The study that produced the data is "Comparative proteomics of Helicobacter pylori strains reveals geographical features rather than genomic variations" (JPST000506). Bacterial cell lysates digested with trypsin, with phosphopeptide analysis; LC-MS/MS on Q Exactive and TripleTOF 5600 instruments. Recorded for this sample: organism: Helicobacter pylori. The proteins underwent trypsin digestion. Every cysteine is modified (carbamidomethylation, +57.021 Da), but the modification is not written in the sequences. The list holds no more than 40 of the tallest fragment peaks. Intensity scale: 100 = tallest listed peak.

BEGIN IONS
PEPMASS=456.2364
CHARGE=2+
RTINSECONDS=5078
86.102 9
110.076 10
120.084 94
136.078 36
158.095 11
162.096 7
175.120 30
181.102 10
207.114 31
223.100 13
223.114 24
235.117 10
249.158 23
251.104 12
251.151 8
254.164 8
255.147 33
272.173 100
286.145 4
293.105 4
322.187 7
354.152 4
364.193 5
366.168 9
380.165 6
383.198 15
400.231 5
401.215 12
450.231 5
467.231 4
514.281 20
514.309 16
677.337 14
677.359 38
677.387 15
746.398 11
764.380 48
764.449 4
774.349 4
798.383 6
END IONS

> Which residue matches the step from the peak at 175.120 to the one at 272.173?
The separation is 97.053, consistent with proline (P) at residue mass 97.053.

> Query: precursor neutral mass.
Neutral mass = 2 × (m/z − 1.00728) = 910.458 Da.

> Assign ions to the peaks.
175.120,y1 +R
272.173,y2 +P
401.215,y3 +E
677.359,y5 +YI
158.095,y1-NH3
254.164,y2-H2O
255.147,y2-NH3
383.198,y3-H2O
380.165,b3-H2O
207.114,a2
251.104,internal SY
120.084,imm F
136.078,imm Y

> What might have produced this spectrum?
FSYIEPR [high]

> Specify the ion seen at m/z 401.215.
At m/z 401.215: y3, corresponding to the last 3 residues (EPR), charge 1+.

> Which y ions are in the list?
y1, y2, y3 and y5.